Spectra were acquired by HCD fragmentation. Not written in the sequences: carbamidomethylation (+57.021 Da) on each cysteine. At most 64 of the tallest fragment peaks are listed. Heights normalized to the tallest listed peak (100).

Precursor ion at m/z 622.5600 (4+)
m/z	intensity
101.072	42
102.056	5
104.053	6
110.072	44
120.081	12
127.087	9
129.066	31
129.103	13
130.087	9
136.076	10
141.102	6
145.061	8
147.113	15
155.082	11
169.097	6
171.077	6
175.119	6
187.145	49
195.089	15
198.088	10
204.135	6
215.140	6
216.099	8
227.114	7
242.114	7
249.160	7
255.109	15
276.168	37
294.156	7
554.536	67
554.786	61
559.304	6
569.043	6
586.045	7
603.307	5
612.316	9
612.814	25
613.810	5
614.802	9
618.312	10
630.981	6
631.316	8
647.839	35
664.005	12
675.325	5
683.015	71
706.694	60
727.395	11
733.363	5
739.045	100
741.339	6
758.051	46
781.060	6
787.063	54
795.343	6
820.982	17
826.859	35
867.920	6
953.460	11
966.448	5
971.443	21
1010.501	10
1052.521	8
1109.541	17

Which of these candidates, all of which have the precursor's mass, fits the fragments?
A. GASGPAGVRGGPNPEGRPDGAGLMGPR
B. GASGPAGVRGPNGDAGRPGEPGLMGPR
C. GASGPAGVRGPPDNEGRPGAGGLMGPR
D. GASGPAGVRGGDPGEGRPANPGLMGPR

Final answer: B, GASGPAGVRGPNGDAGRPGEPGLMGPR. In terms of matched b and y ions, the counts are 11 for A, 15 for B, 11 for C and 12 for D.

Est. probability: 99%
Peaks accounted for:
a2: 101.072
immonium E: 102.056
immonium M: 104.053
int(GP-CO): 127.087
b2: 129.066
int(PA-CO): 141.102
int(SG): 145.061
int(GP): 155.082
int(PA): 169.097
y1: 175.119
b3-H2O: 198.088
b3: 216.099
int(SGP): 242.114
b4-H2O: 255.109
y12 2+: 612.316
precursor-NH3 4+: 618.312
y19 3+: 630.981
y19 3+ 13C: 631.316
y13 2+: 647.839
y20 3+: 664.005
y21 3+: 683.015
y22 3+: 706.694
y7: 727.395
y23 3+: 739.045
y24 3+: 758.051
y25 3+: 787.063
y18 2+: 867.920
y10: 1010.501